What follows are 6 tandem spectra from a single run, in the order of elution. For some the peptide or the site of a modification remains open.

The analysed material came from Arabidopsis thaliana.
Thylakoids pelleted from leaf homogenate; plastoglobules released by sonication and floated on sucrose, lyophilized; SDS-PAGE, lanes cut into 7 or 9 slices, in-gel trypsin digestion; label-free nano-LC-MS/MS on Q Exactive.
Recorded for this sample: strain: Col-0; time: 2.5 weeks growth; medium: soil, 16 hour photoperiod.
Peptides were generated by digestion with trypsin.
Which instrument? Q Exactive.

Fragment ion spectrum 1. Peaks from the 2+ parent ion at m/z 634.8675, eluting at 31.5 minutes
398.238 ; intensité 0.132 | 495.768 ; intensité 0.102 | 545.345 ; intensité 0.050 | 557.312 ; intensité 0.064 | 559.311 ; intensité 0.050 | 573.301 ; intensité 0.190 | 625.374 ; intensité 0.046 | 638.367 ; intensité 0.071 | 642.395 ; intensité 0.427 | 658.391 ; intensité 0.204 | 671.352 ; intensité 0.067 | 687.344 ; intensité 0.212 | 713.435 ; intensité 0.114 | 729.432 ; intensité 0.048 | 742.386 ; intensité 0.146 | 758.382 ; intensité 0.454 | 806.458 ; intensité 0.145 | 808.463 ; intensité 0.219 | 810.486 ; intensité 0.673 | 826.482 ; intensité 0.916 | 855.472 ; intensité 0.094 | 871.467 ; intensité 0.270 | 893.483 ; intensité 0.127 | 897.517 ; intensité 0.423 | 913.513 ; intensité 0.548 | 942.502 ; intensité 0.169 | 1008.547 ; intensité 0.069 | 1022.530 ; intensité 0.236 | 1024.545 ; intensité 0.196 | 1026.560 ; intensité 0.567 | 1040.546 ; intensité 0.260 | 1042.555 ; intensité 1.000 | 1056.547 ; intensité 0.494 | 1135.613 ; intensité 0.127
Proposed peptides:
* LIESPAP(+15.99)GIISR (40%)
* LIESP(+15.99)APGIISR (35%)
Assignments, taking the likeliest candidate: 545.345 y5 | 658.391 y6 | 729.432 y7 | 808.463 y8-H2O | 826.482 y8 | 913.513 y9 | 1024.545 y10-H2O | 1042.555 y10

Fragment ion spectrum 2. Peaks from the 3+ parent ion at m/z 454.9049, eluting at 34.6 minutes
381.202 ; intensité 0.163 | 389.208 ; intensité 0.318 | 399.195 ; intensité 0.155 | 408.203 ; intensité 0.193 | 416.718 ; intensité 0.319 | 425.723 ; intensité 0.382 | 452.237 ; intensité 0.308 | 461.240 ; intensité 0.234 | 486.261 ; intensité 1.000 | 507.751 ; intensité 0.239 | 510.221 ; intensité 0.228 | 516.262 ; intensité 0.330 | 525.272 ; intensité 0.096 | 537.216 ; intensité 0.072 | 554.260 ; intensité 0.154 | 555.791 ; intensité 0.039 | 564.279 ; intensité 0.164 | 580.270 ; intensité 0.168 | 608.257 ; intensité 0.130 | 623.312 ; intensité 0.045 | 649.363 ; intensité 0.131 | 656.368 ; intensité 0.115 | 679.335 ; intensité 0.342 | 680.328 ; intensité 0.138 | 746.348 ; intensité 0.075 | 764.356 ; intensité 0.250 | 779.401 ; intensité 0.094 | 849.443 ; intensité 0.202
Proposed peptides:
* EALQAAVGLPVDR with an aluminium ion in place of three protons (+23.958 Da) (unlocalised) (90%)
Assignments: 381.202 y7-H2O++ | 416.718 y8-H2O++ | 425.723 y8++ | 452.237 y9-H2O++ | 461.240 y9++ | 510.221 y4 | 516.262 y10-H2O++ | 525.272 y10++ | 623.312 y5 | 680.328 y6 | 779.401 y7

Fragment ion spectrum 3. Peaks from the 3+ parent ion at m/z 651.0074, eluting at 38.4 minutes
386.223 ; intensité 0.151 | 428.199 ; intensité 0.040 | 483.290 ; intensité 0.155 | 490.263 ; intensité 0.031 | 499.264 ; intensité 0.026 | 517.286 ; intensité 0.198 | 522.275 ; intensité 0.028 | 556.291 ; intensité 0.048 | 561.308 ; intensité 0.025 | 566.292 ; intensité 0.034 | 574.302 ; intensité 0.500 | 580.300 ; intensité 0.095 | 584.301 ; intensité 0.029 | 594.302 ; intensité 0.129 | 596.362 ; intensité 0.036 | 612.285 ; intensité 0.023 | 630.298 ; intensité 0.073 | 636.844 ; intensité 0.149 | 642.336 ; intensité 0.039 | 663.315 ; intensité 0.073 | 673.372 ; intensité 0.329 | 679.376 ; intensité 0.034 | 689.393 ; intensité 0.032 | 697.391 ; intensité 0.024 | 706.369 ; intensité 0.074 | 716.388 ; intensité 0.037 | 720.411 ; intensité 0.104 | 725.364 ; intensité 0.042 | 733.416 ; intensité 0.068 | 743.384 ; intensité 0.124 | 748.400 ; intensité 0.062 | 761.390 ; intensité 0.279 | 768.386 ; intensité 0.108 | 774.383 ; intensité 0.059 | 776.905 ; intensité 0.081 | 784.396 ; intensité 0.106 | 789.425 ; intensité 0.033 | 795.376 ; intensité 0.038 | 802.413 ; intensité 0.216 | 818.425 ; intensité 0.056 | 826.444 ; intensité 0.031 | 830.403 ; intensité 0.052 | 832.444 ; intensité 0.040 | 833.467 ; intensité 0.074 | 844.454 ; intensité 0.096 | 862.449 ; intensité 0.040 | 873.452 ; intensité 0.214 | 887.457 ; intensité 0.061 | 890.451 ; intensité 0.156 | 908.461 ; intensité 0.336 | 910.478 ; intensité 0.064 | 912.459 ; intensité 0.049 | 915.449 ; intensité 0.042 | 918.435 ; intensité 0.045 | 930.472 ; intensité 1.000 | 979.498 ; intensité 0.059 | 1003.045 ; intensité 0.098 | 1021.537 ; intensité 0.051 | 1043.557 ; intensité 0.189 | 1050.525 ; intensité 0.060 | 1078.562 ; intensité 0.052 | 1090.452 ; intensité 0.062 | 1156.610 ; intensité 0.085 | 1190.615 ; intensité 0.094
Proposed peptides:
* EKGM(+15.99)SVIFIGAEVGPWSK (90%)
Assignments: 499.264 y4-H2O | 517.286 y4 | 522.275 y10++ | 556.291 y5-H2O | 566.292 b11-H2O++ | 574.302 y5 | 630.298 b6-H2O | 673.372 y6 | 697.391 b7-CH4SO | 743.384 b7-H2O | 761.390 b7 | 784.396 y7-H2O | 802.413 y7 | 873.452 y8 | 890.451 b8-H2O | 908.461 b8 | 912.459 y9-H2O | 930.472 y9 | 1021.537 b9 | 1043.557 y10 | 1078.562 b10 | 1190.615 y11

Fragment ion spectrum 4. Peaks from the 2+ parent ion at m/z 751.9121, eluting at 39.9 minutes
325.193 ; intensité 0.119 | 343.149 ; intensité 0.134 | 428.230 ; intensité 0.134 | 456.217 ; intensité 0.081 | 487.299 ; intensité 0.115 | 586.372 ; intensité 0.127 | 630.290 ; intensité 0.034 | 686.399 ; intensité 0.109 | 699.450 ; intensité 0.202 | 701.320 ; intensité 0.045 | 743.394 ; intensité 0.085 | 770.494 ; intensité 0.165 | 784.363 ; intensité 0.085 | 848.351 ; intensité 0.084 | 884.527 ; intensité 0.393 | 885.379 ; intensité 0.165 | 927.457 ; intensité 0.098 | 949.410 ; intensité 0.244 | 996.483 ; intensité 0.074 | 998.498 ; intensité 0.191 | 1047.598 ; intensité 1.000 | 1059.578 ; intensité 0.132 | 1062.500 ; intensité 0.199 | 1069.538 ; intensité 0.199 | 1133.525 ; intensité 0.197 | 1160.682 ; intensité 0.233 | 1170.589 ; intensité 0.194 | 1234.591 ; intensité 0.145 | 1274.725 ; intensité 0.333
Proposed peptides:
* MPNIYNALVVK(+27.99)GR (85%)
Assignments: 343.149 b3 | 487.299 y4 | 586.372 y5 | 686.399 y12++ | 699.450 y6 | 743.394 precursor-NH3++ | 770.494 y7 | 884.527 y8 | 998.498 b9-H2O | 1047.598 y9 | 1160.682 y10 | 1274.725 y11

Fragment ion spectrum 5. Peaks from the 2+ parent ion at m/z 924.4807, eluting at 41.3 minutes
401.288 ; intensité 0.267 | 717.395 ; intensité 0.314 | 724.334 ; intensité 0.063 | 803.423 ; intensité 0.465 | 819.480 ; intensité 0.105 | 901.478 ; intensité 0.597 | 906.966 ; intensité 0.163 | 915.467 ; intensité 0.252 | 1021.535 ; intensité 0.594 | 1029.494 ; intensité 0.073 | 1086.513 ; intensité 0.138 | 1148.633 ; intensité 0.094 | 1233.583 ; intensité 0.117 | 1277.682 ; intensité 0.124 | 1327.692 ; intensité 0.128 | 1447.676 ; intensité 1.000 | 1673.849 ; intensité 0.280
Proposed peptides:
* LEGDRES(+27.99)TLGFVDLLR (60%)
* LEGDREST(+27.99)LGFVDLLR (30%)
Assignments, taking the likeliest candidate: 401.288 y3 | 717.395 y12++ | 724.334 b13++ | 803.423 y14++ | 819.480 y7 | 915.467 precursor-H2O++ | 1029.494 b9 | 1086.513 b10 | 1148.633 y10 | 1233.583 b11 | 1277.682 y11 | 1447.676 b13 | 1673.849 b15

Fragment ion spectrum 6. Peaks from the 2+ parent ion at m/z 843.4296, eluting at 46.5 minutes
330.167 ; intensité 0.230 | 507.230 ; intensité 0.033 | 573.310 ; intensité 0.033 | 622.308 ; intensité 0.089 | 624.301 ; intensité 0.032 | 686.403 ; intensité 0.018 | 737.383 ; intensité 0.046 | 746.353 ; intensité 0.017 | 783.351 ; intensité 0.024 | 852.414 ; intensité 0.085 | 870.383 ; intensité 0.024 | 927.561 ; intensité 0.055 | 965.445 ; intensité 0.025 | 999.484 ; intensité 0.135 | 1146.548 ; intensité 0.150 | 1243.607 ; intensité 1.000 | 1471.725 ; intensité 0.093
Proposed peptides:
* LTDLPFFDLM(+31.99)SIGGK (85%)
Assignments: 330.167 b3 | 622.308 y11++ | 624.301 y6 | 737.383 y7 | 852.414 y8 | 999.484 y9 | 1146.548 y10 | 1243.607 y11 | 1471.725 y13